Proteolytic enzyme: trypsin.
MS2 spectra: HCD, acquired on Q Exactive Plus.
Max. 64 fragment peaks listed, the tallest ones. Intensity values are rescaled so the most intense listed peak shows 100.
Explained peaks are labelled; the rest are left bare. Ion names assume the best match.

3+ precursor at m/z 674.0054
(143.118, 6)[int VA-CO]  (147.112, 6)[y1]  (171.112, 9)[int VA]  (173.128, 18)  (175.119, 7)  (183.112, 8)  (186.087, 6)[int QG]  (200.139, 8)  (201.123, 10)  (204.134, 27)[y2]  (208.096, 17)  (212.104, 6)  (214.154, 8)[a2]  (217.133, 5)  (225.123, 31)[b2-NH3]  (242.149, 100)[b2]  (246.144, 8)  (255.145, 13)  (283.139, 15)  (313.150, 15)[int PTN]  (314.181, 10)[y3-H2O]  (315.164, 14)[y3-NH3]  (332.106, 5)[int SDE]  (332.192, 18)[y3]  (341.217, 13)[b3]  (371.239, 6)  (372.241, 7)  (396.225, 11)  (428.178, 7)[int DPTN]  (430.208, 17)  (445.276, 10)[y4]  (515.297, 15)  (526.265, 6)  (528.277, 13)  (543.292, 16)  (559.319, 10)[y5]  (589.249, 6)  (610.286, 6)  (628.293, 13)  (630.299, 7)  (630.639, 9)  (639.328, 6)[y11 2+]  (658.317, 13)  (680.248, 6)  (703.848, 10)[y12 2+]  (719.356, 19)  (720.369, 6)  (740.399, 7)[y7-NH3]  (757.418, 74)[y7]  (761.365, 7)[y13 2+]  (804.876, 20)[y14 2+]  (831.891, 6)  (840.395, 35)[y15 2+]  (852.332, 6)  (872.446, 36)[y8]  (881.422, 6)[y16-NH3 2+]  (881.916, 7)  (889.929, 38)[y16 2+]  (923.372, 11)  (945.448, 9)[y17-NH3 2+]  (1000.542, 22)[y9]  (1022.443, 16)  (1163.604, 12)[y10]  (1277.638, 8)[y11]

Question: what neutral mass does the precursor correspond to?
Applying (m/z − 1.00728) × 3 yields 2018.994 Da.

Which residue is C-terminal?
Lysine, i.e. K.

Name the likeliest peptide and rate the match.
* LQVASDENYKDPTNLQGK | 99%

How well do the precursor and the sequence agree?
The calculated m/z equals 674.0042; accordingly, the error equals +1.7 ppm.

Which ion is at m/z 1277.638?
m/z 1277.638 corresponds to y11, i.e. the last 11 residues (NYKDPTNLQGK), charge 1+.